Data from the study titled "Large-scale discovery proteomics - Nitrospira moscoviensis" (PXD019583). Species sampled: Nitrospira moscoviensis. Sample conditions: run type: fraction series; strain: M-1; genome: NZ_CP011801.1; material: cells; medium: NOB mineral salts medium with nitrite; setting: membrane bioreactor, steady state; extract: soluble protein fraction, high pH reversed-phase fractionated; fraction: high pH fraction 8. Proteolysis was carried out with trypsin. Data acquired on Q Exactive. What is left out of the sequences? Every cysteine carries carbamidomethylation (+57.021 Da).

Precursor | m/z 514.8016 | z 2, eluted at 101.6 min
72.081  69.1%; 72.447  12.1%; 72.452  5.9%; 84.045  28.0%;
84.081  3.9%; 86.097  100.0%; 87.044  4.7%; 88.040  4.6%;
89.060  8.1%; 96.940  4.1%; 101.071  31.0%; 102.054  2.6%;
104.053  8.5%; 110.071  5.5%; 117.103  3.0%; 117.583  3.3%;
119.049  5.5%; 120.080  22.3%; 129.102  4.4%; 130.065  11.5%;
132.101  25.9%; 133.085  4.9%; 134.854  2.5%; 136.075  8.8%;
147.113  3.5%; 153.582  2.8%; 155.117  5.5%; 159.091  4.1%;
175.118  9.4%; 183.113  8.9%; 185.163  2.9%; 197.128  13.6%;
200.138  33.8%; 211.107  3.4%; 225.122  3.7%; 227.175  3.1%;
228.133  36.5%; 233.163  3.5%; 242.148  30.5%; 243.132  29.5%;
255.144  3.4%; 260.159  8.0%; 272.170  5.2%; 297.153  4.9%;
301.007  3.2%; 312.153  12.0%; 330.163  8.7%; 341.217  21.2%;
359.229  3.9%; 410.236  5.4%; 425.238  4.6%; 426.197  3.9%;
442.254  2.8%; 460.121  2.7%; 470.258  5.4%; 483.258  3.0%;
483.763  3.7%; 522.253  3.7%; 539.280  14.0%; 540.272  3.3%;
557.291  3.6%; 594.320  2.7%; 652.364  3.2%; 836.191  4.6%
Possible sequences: {"NLIESIVQL": "near certain"}
Share of listed intensity explained: 67%
Protein's organism: Nitrospira moscoviensis
Neutral mass: 1027.589 Da
Residues whose order the peaks leave open: N1-L2
Assignments: 132.101 y1, 260.159 y2, 359.229 y3, 228.133 b2, 341.217 b3, 470.258 b4, 557.291 b5, 242.148 y2-H2O, 243.132 y2-NH3, 211.107 b2-NH3, 539.280 b5-H2O, 652.364 b6-H2O, 200.138 a2, 227.175 int LI, 312.153 int IES-H2O, 330.163 int IES, 72.081 imm V, 84.045 imm E-H2O, 86.097 imm L/I, 101.071 imm Q, 102.054 imm E